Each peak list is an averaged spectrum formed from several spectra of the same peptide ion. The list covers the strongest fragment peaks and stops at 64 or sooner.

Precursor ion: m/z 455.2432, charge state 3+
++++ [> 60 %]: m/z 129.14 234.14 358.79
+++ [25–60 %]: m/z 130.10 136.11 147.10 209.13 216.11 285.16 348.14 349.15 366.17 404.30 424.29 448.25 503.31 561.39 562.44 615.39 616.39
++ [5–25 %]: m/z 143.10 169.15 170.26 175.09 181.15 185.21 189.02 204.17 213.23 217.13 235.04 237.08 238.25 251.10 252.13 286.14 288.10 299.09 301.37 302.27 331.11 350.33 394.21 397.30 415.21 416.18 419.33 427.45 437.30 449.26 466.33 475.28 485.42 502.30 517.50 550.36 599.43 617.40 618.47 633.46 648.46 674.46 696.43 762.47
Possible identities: {"HLDHVNMLGLSK": "99%"}
Modifications: none | Monoisotopic mass: 1362.7078 Da | Share of listed intensity explained: 35% | Residues the ladder does not order: H1-L2, G9-L10
Assigned peaks: 147.10 y1, 234.14 y2, 404.30 y4, 648.46 y6, 762.47 y7, 251.10 b2, 366.17 b3, 503.31 b4, 358.79 b6²⁺, 424.29 b7²⁺, 129.14 y1-H2O, 216.11 y2-H2O, 348.14 b3-H2O, 475.28 a4

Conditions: Biological source: Zea mays. Method used for fragmentation: HCD. Expect fragment mass errors of up to 0.5 m/z.